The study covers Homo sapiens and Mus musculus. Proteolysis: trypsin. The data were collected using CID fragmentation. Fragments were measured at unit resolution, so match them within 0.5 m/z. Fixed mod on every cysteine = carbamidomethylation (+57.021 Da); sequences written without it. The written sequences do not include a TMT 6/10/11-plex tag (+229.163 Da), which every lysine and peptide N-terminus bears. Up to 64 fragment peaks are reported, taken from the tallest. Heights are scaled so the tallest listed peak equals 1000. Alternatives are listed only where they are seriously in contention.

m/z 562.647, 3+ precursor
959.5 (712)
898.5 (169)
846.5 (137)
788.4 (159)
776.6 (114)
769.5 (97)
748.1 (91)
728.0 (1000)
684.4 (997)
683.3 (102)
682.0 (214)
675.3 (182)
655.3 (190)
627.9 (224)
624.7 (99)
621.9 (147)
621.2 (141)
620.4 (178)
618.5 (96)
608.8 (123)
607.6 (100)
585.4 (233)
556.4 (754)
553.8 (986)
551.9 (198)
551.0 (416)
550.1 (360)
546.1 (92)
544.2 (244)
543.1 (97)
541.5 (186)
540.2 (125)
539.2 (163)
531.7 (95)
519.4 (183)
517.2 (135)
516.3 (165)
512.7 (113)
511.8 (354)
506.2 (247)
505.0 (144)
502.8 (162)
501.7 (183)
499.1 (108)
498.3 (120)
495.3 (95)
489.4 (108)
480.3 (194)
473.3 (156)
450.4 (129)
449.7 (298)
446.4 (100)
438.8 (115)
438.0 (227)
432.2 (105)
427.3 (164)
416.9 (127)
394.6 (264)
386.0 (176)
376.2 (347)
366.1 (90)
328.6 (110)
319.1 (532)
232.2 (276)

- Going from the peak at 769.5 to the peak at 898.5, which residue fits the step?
  Spacing 129.0 -> glutamate (E), residue mass 129.0.

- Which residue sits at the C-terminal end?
  It is arginine (R).

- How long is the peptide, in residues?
  The peptide is 13 residues long.

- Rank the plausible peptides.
  ESLPIELDQLSGR, near certain

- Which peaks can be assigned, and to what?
  232.2  y(2)
319.1  y(3)
432.2  y(4)
675.3  y(6)
788.4  y(7)
769.5  b(5)
898.5  b(6)
449.7  b(6)^2+
627.9  b(9)^2+
684.4  b(10)^2+
728.0  b(11)^2+

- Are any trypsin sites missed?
  No missed sites.